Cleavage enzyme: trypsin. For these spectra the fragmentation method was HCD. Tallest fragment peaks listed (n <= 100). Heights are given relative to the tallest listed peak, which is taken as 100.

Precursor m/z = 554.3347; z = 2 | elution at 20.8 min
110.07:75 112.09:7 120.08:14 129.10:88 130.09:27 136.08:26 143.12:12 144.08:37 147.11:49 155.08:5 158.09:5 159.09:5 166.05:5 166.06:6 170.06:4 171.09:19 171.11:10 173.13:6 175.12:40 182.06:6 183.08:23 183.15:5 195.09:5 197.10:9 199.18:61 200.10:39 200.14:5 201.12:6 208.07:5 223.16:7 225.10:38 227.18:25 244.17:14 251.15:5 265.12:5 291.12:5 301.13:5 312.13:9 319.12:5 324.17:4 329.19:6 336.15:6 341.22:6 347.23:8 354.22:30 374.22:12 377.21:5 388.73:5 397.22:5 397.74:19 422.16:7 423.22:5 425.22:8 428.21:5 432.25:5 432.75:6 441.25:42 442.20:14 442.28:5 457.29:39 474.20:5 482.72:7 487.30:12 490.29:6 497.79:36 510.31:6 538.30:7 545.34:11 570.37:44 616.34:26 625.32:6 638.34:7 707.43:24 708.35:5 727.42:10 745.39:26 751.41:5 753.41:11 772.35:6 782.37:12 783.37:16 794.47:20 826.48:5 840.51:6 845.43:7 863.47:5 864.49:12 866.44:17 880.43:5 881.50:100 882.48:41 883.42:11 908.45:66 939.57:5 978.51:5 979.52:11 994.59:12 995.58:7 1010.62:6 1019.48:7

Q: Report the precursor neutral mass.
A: 1106.655 Da, from (m/z − 1.00728) × 2.

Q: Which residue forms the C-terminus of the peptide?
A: K = lysine.

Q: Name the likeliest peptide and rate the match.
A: ILSSHLGRPK (99%)

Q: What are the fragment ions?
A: 110.07 -> imm(H), 112.09 -> imm(R-NH3), 129.10 -> y(1)-H2O+, 130.09 -> y(1)-NH3+, 143.12 -> int LG-CO, 147.11 -> y(1)+, 171.11 -> int LG, 173.13 -> int LS-CO, 197.10 -> int SH-CO, 199.18 -> a(2)+, 201.12 -> int LS, 223.16 -> int HL-CO, 225.10 -> int SH, 227.18 -> b(2)+, 244.17 -> y(2)+, 251.15 -> int HL, 312.13 -> int SSH, 354.22 -> y(6)++, 388.73 -> y(7)-H2O++, 397.74 -> y(7)++, 425.22 -> int LSSH, 432.25 -> y(8)-H2O++, 432.75 -> y(8)-H2O++ isotope, 441.25 -> y(8)++, 457.29 -> y(4)+, 497.79 -> y(9)++, 510.31 -> a(5)+, 538.30 -> b(5)+, 570.37 -> y(5)+, 707.43 -> y(6)+, 794.47 -> y(7)+, 881.50 -> y(8)+, 994.59 -> y(9)+

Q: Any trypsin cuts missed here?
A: None were missed.

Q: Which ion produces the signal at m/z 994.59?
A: mz=994.59; ion=y(9)+; description=the last 9 residues (LSSHLGRPK), charge 1+

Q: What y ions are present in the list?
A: y1, y2, y4, y5, y6, y7, y8 and y9.

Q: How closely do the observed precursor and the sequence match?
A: Theory gives m/z 554.3353; the error is then -1.1 ppm.